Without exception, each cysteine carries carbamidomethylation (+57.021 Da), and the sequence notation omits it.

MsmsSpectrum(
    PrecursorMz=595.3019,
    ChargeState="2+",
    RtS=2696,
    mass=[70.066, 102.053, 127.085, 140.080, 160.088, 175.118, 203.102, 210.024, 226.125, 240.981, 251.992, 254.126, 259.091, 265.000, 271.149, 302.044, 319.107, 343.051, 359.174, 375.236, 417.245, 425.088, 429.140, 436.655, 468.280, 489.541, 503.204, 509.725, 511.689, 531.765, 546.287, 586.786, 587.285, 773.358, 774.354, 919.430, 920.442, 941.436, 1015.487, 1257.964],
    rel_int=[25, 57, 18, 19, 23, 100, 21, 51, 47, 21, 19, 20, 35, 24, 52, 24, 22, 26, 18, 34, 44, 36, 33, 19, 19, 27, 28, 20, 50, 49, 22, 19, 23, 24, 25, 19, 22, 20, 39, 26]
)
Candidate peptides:
  RNPFEEIER, probability 0.95
Modifications: none; Theoretical neutral mass: 1188.5887 Da; Cleavages seen: 4 of 8; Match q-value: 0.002; Protein: Heat-shock protein Hsp20 (hsp20, I3R9S2); Protein's organism: Haloferax mediterranei; Precursor neutral mass: 1188.589 Da; Stretches of unproven order: R1-N2, P3-E5, I7-E8
Labelled peaks:
  70.066 P immonium
  175.118 y_1
  254.126 b_2-NH3
  271.149 b_2
  359.174 int NPF
  417.245 y_3
  546.287 y_4
  586.786 prec-NH3++
  587.285 prec-NH3++ isotope
  773.358 b_6
  1015.487 b_8

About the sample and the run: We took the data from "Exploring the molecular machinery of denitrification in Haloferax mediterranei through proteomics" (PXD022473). The biological material was derived from Haloferax mediterranei ATCC 33500. The sample: strain: R-4 (ATCC 33500); material: membrane fraction (detergent micelles); genotype: wild type; treatment: anaerobic with 50 mM nitrate (denitrifying); time: 6 days anaerobic incubation; medium: 20% salt water with 0.5% yeast extract; extract: Triton X-100 solubilised membrane proteins; method: reversed-phase peptide LC, positive ESI QTOF, Auto MS/MS. The enzyme used for digestion was trypsin. Fragmentation was carried out by CID.